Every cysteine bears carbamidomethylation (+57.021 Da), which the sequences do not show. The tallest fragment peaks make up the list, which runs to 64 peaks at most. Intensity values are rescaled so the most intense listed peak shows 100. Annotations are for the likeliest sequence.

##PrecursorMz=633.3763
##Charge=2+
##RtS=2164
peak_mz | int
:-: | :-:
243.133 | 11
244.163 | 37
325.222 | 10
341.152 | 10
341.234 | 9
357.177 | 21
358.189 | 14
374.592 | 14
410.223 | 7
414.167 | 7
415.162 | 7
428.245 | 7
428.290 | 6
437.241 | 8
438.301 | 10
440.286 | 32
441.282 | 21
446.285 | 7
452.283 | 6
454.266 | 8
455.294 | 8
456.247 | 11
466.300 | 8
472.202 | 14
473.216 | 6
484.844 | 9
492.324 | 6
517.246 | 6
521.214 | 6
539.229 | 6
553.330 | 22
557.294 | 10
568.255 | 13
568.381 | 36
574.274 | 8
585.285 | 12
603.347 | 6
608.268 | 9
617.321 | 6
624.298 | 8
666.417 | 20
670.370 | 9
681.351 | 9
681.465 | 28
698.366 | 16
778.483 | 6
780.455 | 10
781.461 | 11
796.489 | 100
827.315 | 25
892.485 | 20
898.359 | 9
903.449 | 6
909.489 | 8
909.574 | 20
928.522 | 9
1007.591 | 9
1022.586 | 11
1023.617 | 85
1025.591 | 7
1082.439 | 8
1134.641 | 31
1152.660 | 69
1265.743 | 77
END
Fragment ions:
ion	m/z
y_2	244.163
y_4	440.286
y_5	568.381
y_6	681.465
y_6^2+	341.234
y_7	796.489
y_8	909.574
y_8^2+	455.294
y_9	1023.617
y_10	1152.660
b_2	243.133
b_3	357.177
b_5	585.285
b_6	698.366
b_9	1022.586
y_3-H2O	325.222
y_7-H2O	778.483
y_8-H2O^2+	446.285
y_10-H2O	1134.641
b_5-NH3	568.255
b_6-NH3	681.351
a_5	557.294
a_6	670.370
precursor	1265.743
int. DLKP	454.266
int. NLDL	456.247
int. ENLD	472.202
Ranking:
1. IENLDLKPVPK	99%
Modifications: none
Mass error: -0.8 ppm
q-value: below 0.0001

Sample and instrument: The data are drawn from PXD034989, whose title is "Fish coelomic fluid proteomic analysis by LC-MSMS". The proteins underwent trypsin digestion. Instrument of acquisition: timsTOF Pro.